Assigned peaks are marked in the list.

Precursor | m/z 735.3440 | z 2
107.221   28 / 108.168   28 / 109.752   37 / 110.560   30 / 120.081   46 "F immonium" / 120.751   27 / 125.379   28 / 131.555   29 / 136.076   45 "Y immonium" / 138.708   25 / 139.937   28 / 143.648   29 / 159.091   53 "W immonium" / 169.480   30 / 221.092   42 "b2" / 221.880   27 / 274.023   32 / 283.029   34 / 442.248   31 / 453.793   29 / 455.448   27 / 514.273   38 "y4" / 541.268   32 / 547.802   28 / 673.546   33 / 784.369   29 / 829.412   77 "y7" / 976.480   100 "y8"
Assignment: YGSWFSLDQNPR
Confidence: highly likely
Formula: C67H92N18O20 | Theoretical neutral mass: 1468.6735 Da | Share of listed intensity explained: 39% | Source protein: Phospholipase B-like (RBM19, A0A671YDS0) | Residues: 434-445 | Protein's organism: Sparus aurata | Observed mass: 1468.673 Da

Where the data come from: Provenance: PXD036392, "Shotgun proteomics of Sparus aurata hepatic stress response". Species: Sparus aurata. Peptides were generated by digestion with trypsin. Instrument for these spectra: Q Exactive.